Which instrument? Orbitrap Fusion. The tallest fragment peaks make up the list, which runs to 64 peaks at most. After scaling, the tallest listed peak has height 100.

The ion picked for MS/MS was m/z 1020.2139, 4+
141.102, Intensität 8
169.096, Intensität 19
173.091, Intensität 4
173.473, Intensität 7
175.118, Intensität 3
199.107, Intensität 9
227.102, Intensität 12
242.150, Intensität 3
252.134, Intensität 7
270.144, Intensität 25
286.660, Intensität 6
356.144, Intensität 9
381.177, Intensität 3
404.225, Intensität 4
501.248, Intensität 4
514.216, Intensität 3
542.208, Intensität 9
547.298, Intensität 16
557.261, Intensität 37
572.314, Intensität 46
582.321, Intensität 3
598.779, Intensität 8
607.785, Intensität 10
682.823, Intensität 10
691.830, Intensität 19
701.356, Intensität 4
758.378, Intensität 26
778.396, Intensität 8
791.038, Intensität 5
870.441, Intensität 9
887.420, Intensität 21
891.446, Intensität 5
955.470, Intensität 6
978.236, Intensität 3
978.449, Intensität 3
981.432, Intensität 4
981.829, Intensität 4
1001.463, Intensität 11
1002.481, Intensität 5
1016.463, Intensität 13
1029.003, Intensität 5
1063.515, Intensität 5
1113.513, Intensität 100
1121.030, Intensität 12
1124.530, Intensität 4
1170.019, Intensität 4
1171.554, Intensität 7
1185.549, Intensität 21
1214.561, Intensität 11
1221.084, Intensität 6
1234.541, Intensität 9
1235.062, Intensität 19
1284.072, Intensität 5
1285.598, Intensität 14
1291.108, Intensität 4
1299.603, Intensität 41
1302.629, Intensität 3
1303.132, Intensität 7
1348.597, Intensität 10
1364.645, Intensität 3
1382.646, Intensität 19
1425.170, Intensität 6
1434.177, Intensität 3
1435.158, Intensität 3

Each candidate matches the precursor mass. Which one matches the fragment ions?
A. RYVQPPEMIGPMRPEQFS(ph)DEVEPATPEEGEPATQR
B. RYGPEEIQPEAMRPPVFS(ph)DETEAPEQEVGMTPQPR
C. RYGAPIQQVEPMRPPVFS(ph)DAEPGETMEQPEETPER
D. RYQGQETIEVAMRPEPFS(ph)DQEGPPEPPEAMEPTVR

Answer: A
Looking at matched b and y ions, we get 26 for A, 2 for B, 2 for C and 1 for D.

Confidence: 0.99
What each peak is: y10 (1113.513), y5 (572.314), b22-98(2+) (1299.603), y10(2+) (557.261), y7 (758.378), int. PAT (270.144), y8 (887.420), b20-98(2+) (1185.549), b20(2+)+i (1235.062), int. PA (169.096), y13 (1382.646), y13(2+) (691.830), b4 (547.298), y12 (1285.598), y9 (1016.463), int. PE (227.102), b19-98(2+) (1121.030), y11 (1214.561), b22(2+) (1348.597), y13-18(2+) (682.823), y11(2+) (607.785), int. PEEGE (542.208), b7 (870.441), int. PEE (356.144), b20(2+) (1234.541), int. TP (199.107), b13(2+) (778.396), int. PA-28 (141.102), y11-18(2+) (598.779), int. PAT-18 (252.134), y5(2+) (286.660), b16(2+) (955.470), b18-98(2+) (1063.515), b15(2+) (891.446), b21(2+) (1284.072), b17(2+) (1029.003), y6 (701.356), int. AT (173.091), b19(2+) (1170.019), b8(2+) (501.248), y3 (404.225), y1 (175.118), b25-98(2+) (1434.177), y13-18 (1364.645)